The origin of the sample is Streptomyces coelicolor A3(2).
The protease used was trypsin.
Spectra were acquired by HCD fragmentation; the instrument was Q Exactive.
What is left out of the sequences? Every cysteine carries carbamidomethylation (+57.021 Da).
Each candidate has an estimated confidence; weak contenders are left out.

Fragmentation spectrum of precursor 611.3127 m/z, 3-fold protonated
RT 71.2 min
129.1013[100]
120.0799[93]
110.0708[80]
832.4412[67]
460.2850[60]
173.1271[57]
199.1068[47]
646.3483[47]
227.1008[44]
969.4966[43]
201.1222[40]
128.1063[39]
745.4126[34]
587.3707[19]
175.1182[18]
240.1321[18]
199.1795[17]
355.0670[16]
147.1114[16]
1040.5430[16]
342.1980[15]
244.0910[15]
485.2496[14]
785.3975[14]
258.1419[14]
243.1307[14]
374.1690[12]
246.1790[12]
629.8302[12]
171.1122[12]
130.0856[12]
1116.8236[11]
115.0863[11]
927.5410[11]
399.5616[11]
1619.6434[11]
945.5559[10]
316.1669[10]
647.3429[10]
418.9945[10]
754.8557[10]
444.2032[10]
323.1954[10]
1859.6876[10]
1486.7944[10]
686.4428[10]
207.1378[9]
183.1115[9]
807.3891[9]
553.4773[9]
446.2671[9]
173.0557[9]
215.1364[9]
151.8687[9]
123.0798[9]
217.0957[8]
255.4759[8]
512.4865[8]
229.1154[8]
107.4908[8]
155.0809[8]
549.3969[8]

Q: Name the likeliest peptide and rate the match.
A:
1. VTPEFFAAHSVADLATR (confident)

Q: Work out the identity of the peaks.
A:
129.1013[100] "?"
120.0799[93] "F immonium"
110.0708[80] "H immonium"
832.4412[67] "y8"
460.2850[60] "y4"
173.1271[57] "a2"
199.1068[47] "int. TP"
646.3483[47] "y6"
227.1008[44] "int. PE"
969.4966[43] "y9"
201.1222[40] "b2"
128.1063[39] "?"
745.4126[34] "y7"
587.3707[19] "?"
175.1182[18] "y1"
240.1321[18] "int. SVA-H2O"
199.1795[17] "?"
355.0670[16] "?"
147.1114[16] "?"
1040.5430[16] "y10"
342.1980[15] "?"
244.0910[15] "?"
485.2496[14] "y9(2+)"
785.3975[14] "?"
258.1419[14] "int. SVA"
243.1307[14] "?"
374.1690[12] "int. PEF"
246.1790[12] "?"
629.8302[12] "y12(2+)"
171.1122[12] "int. VA"
130.0856[12] "?"
1116.8236[11] "?"
115.0863[11] "?"
927.5410[11] "?"
399.5616[11] "?"
1619.6434[11] "?"
945.5559[10] "?"
316.1669[10] "?"
647.3429[10] "?"
418.9945[10] "?"
754.8557[10] "?"
444.2032[10] "?"
323.1954[10] "?"
1859.6876[10] "?"
1486.7944[10] "?"
686.4428[10] "?"
207.1378[9] "?"
183.1115[9] "b2-H2O"
807.3891[9] "y15-H2O(2+)"
553.4773[9] "?"
446.2671[9] "?"
173.0557[9] "?"
215.1364[9] "?"
151.8687[9] "?"
123.0798[9] "?"
217.0957[8] "?"
255.4759[8] "?"
512.4865[8] "?"
229.1154[8] "int. DL"
107.4908[8] "?"
155.0809[8] "?"
549.3969[8] "?"
Likely interfering peptide: IKEEDGIVTGTVIEVVK/3 at m/z 610.34, with y1 147.1114, y2 246.1790, y5 587.3707, y6 686.4428, b7 785.3975, y9 945.5559